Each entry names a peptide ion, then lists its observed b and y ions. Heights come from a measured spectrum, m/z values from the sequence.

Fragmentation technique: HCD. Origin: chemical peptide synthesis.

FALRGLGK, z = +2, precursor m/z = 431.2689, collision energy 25
147.113 34 = y1;
204.134 41 = y2;
219.113 38 = b2;
317.218 4 = y3;
322.216 13 = y6++;
332.197 1 = b3;
357.735 31 = y7++;
374.240 10 = y4;
488.298 12 = b4;
530.341 16 = y5;
545.319 4 = b5;
643.425 100 = y6;
658.404 61 = b6;
714.462 62 = y7;
715.425 91 = b7

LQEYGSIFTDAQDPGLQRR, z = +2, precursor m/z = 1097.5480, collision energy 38
175.119 28 = y1;
242.150 35 = b2;
331.220 3 = y2;
371.193 17 = b3;
520.783 5 = y9++;
678.309 3 = b6;
726.437 100 = y6;
791.393 4 = b7;
1040.560 7 = y9;
1256.634 2 = y11

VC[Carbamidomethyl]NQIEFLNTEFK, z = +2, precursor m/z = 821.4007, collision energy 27
147.113 6 = y1;
260.106 74 = b2;
294.181 19 = y2;
374.149 14 = b3;
423.224 7 = y3;
502.208 42 = b4;
524.271 15 = y4;
570.800 1 = y9++;
615.292 21 = b5;
634.830 1 = y10++;
638.314 34 = y5;
691.851 3 = y11++;
744.334 5 = b6;
751.398 27 = y6;
771.867 11 = y12++;
891.403 4 = b7;
898.467 43 = y7;
1004.487 2 = b8;
1027.510 100 = y8;
1118.530 1 = b9;
1140.594 52 = y9;
1219.578 1 = b10;
1268.652 14 = y10;
1382.695 44 = y11;
1495.689 1 = b12;
1542.726 1 = y12